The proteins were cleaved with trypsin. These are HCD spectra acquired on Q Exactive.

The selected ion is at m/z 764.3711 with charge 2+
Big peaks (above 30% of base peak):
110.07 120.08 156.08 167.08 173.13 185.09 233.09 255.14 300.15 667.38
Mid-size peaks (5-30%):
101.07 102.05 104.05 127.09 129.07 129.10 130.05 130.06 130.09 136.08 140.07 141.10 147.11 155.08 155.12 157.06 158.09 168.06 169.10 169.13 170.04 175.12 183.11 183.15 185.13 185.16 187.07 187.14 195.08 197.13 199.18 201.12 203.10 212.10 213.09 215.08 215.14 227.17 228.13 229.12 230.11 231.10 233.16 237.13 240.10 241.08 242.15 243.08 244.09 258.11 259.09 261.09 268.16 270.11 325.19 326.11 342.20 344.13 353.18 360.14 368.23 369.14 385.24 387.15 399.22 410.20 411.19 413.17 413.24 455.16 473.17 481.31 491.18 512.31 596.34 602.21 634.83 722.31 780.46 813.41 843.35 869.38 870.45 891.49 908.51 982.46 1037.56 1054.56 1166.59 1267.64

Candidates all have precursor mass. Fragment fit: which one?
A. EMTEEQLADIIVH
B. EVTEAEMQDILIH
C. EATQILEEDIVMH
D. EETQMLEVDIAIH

Selected: A, EMTEEQLADIIVH.

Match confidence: high
Annotated peaks: 156.08 y1, 255.14 y2, 368.23 y3, 481.31 y4, 596.34 y5, 667.38 y6, 780.46 y7, 908.51 y8, 1037.56 y9, 1166.59 y10, 1267.64 y11, 261.09 b2, 491.18 b4, 237.13 y2-H2O, 325.19 y6-H2O++, 891.49 y8-NH3, 243.08 b2-H2O, 344.13 b3-H2O, 473.17 b4-H2O, 602.21 b5-H2O, 843.35 b7-H2O, 102.05 a1, 233.09 a2, 300.15 internal-LAD, 342.20 internal-DII, 360.14 internal-TEE, 369.14 internal-EEQ-H2O, 387.15 internal-EEQ, 413.24 internal-LADI, 101.07 Imm-Q, 104.05 Imm-M, 110.07 Imm-H